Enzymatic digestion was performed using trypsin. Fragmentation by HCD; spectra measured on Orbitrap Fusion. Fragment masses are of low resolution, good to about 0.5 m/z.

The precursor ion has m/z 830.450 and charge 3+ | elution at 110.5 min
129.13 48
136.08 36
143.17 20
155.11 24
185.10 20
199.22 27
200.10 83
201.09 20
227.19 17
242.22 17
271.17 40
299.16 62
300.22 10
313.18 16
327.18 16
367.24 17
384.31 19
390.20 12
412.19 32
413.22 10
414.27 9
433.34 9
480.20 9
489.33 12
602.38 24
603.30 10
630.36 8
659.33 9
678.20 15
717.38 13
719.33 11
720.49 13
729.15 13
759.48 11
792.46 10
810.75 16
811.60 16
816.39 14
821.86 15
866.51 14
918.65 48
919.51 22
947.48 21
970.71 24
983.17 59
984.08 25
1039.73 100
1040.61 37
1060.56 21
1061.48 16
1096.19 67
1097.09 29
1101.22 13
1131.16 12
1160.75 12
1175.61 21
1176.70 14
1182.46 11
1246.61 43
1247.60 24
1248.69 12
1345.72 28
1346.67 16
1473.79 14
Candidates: {"GAAVIIESQFQVADLMVDLVSRK": 0.99}
Monoisotopic mass: 2488.3359 Da; Bond coverage: 17 of 22; Residues whose order the peaks leave open: G1-A2, S8-F10, S21-K23
Peak identities: y3 390.20, y4 489.33, y5 602.38, y6 717.38, y7 816.39, y8 947.48, y9 1060.56, y10 1175.61, y11 1246.61, y12 1345.72, y13 1473.79, y16^2+ 918.65, y17^2+ 983.17, y18^2+ 1039.73, y19^2+ 1096.19, b2 129.13, b3 200.10, b4 299.16, b5 412.19, a4 271.17, b5 isotope 413.22, y5 isotope 603.30, y9 isotope 1061.48, y10 isotope 1176.70, y11 isotope 1247.60, y12 isotope 1346.67